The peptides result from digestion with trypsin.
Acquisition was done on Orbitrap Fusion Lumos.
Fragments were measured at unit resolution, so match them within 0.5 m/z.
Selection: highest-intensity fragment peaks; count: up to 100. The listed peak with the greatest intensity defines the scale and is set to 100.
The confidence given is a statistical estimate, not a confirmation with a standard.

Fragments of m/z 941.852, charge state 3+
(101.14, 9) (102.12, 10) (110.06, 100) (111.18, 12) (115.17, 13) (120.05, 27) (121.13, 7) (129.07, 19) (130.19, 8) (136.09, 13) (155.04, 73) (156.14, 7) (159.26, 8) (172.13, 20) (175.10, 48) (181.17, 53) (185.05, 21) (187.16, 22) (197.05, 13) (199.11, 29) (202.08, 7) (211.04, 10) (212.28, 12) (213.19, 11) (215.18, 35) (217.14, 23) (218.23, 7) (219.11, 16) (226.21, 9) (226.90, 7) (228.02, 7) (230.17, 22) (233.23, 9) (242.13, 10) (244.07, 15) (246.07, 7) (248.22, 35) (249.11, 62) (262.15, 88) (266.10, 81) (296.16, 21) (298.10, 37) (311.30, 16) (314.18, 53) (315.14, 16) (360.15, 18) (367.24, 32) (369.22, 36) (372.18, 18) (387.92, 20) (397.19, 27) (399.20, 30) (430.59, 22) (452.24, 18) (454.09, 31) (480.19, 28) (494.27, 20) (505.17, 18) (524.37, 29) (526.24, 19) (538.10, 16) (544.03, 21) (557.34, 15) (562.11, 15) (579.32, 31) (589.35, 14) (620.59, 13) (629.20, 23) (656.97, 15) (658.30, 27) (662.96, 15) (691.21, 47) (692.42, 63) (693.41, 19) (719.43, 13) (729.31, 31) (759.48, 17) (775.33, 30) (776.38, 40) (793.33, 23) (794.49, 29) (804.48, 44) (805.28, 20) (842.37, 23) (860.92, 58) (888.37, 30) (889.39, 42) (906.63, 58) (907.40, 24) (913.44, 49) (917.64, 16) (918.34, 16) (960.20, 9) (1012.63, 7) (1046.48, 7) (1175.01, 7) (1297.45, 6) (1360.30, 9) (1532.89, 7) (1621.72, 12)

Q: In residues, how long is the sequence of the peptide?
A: 24 amino acid residues.

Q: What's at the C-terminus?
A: The residue is arginine (R).

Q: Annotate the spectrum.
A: 175.10 (y1 +R), 262.15 (y2 +S), 505.17 (y4 +QD), 691.21 (y5 +W), 804.48 (y6 +L), 775.33 (y12 2+), 860.92 (y14 2+ +VA), 266.10 (b2 +HQ), 367.24 (b3 +T), 480.19 (b4 +L), 579.32 (b5 +V), 692.42 (b6 +L), 793.33 (b7 +T), 397.19 (b7 2+), 906.63 (b8 +L), 454.09 (b8 2+), 360.15 (y3-NH3), 1532.89 (y12-NH3), 249.11 (b2-NH3), 452.24 (a4), 776.38 (b7-NH3 or y20-H2O 3+), 110.06 (imm. H), 120.05 (imm. F), 693.41 (b6 isotope), 805.28 (y6 isotope)

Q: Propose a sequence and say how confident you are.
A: HQTLVLTLPTVAFLEDKLLWQDSR
Estimated probability: 0.99

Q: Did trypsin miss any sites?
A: 1 missed: after K17.

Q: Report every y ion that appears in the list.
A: y1, y2, y4, y5, y6, y12 and y14.

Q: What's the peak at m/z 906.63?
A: What appears at m/z 906.63 is b8, namely the first 8 residues (HQTLVLTL), charge 1+.

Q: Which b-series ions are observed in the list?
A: b2, b3, b4, b5, b6, b7 and b8.